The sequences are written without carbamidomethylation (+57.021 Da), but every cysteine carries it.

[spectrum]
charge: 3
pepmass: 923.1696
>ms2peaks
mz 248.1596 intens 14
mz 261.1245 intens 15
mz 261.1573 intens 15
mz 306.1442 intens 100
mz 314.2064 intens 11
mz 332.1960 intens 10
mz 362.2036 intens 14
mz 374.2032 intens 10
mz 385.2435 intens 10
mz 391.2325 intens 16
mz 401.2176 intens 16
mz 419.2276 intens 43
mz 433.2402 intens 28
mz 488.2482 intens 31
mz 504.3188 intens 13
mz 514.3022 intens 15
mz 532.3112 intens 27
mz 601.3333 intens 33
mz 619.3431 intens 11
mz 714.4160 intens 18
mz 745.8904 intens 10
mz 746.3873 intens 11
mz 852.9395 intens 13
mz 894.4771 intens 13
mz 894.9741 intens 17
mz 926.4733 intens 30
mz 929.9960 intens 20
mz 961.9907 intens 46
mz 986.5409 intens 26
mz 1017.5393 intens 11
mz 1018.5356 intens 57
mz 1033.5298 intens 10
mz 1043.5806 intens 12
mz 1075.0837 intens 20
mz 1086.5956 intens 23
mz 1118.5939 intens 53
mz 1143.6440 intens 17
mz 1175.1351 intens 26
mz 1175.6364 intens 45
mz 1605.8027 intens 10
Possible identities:
1. SAFLLSILAFVDMVARPSM(ox)GLVANTK (weak)
2. SAFLLSILAFVDM(ox)VARPSMGLVANTK (weak)
Source protein: Monocarboxylate transporter 1 (SLC16A1, P53985); Protein positions: 298-323; Organism: Homo sapiens; Neutral mass: 2766.487 Da
Labelled peaks (first sequence): 248.1596 -> y2+; 261.1573 -> internal FL; 306.1442 -> b3+; 314.2064 -> internal LLS; 332.1960 -> internal AFL; 362.2036 -> y3+; 385.2435 -> internal SILA; 391.2325 -> a4+; 401.2176 -> b4-H2O+; 419.2276 -> b4+; 433.2402 -> y4+; 504.3188 -> a5+; 514.3022 -> b5-H2O+; 532.3112 -> b5+; 601.3333 -> b6-H2O+; 619.3431 -> b6+; 714.4160 -> b7-H2O+; 745.8904 -> y14++; 746.3873 -> y14++ isotope; 852.9395 -> y16++; 894.4771 -> y17-CH4SO++; 894.9741 -> y17-CH4SO++ isotope; 926.4733 -> y17++; 929.9960 -> y18-CH4SO++; 961.9907 -> y18++; 986.5409 -> y19-CH4SO++; 1018.5356 -> y19++; 1033.5298 -> y10+; 1075.0837 -> y20++; 1118.5939 -> b21++; 1175.1351 -> y22++; 1175.6364 -> y22++ isotope; 1605.8027 -> y15+

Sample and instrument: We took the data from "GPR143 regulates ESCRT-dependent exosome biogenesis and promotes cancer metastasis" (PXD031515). The sample was taken from Homo sapiens. Acquired on Q Exactive.